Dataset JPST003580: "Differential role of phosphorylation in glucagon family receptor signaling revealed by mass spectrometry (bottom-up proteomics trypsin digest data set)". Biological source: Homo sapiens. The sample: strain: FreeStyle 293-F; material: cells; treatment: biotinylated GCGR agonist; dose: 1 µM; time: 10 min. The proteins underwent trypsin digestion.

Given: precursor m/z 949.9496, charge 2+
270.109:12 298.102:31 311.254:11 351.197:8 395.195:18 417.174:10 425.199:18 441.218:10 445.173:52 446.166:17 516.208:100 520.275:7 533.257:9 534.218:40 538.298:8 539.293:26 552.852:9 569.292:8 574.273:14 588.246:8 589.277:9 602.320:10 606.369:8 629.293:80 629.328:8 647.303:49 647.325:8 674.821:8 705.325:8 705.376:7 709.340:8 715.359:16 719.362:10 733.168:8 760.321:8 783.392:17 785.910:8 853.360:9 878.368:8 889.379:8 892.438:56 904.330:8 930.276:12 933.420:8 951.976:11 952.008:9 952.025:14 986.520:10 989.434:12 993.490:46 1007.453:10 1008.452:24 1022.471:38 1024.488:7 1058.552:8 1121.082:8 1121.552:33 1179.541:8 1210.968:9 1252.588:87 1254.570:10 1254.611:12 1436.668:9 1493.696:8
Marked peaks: 425.199 y3, 538.298 y4, 892.438 y8, 993.490 y9, 1121.552 y10, 1252.588 y11, 534.218 b4, 647.303 b5, 1007.453 b8, 520.275 y4-H2O, 674.821 y12-NH3(2+), 783.392 y14-H2O(2+), 298.102 b2-H2O, 445.173 b3-H2O, 516.208 b4-H2O, 629.293 b5-H2O, 760.321 b6-H2O, 889.379 b7-NH3, 989.434 b8-H2O
Best match: [+57.0215]-EEFAIMQTPAGELYDK
Confidence in the match: less likely
Runners-up: EE[+57.0215]FAIMQTPAGELYDK [less likely]; E[+57.0215]EFAIMQTPAGELYDK [less likely]
Too few site-determining ions to place the modification firmly.